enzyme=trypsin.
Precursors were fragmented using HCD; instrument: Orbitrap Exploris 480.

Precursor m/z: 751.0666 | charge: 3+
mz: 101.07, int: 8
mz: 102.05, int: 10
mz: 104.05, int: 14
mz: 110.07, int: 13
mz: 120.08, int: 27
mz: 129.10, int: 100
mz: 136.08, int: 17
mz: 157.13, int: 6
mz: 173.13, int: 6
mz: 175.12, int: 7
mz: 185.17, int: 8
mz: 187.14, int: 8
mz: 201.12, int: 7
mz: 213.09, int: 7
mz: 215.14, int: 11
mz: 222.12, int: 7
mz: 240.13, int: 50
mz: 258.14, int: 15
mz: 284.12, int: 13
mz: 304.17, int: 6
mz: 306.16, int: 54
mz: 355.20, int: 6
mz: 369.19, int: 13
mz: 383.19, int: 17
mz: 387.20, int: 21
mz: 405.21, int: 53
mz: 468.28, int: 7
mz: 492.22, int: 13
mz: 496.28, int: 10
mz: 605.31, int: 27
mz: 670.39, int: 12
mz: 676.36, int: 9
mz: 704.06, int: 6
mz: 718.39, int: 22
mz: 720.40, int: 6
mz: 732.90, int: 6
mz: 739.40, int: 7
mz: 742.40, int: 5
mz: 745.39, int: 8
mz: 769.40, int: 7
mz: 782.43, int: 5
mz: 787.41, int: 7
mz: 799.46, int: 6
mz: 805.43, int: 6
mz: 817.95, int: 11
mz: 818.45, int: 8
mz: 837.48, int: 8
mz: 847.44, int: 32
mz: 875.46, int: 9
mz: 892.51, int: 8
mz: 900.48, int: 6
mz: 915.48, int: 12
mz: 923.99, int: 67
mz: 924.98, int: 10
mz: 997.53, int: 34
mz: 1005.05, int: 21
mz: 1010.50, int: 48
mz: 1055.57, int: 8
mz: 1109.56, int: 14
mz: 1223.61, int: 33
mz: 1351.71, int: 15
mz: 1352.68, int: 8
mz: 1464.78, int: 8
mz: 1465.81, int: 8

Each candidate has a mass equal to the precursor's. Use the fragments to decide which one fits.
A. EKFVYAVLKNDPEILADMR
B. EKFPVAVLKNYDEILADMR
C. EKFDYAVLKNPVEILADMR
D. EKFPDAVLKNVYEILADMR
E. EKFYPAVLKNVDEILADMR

Answer: D
b and y ions matched in the spectrum: 10 for A, 11 for B, 10 for C, 21 for D and 10 for E.

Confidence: secure, 99%
Fragment assignments: {"y1": 175.12, "y2": 306.16, "y4": 492.22, "y5": 605.31, "y6": 718.39, "y7": 847.44, "y8": 1010.50, "y9": 1109.56, "y10": 1223.61, "y11": 1351.71, "y11^2+": 676.36, "y12": 1464.78, "y12^2+": 732.90, "y13^2+": 782.43, "y14^2+": 817.95, "y15^2+": 875.46, "y16^2+": 923.99, "y17^2+": 997.53, "b2": 258.14, "b3": 405.21, "b8": 900.48, "y16-NH3^2+": 915.48, "b2-H2O": 240.13, "b3-H2O": 387.20, "b7-H2O": 769.40, "a1": 102.05, "precursor-NH3^3+": 745.39, "int PD": 213.09, "int PDA": 284.12, "int PDAV": 383.19, "int PDAVL": 496.28, "immonium M": 104.05, "immonium F": 120.08, "immonium Y": 136.08}